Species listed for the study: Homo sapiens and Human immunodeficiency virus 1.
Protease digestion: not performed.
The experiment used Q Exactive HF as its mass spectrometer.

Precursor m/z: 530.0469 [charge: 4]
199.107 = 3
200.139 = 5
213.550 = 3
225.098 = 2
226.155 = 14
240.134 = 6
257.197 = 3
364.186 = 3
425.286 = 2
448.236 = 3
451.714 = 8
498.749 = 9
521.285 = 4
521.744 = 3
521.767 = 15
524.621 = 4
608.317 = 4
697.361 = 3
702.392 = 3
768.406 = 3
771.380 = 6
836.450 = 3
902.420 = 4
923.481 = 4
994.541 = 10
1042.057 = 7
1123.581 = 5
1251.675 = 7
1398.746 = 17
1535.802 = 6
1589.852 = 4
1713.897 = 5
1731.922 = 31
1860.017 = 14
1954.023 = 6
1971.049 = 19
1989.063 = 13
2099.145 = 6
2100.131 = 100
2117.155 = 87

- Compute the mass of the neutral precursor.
  The expression (m/z − 1.00728) × 4 evaluates to 2116.158 Da.

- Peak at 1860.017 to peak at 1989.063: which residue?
  The step is 129.046; glutamate (E) has residue mass 129.043 and matches it.

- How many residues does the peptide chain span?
  Peptide length = 17 residues.

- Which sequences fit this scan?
  KEKPVHFKEFRKNTNSK
Est. probability: 99%

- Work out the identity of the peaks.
  2117.155 = precursor+, 1731.922 = y14+, 1971.049 = b16+, 1398.746 = y11+, 1860.017 = y15+, 1989.063 = y16+, 994.541 = y8+, 1251.675 = y10+, 240.134 = b2-H2O+, 1954.023 = b16-NH3+, 1535.802 = y12+, 1123.581 = y9+, 768.406 = y12++, 702.392 = b6-NH3+

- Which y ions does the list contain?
  y8, y9, y10, y11, y12, y14, y15 and y16.

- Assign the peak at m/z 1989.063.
  m/z 1989.063, ion y16+, the last 16 residues (EKPVHFKEFRKNTNSK), charge 1+.

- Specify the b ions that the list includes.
  b16.

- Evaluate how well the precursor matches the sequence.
  The deviation from the calculated m/z of 530.0458 is +2.0 ppm.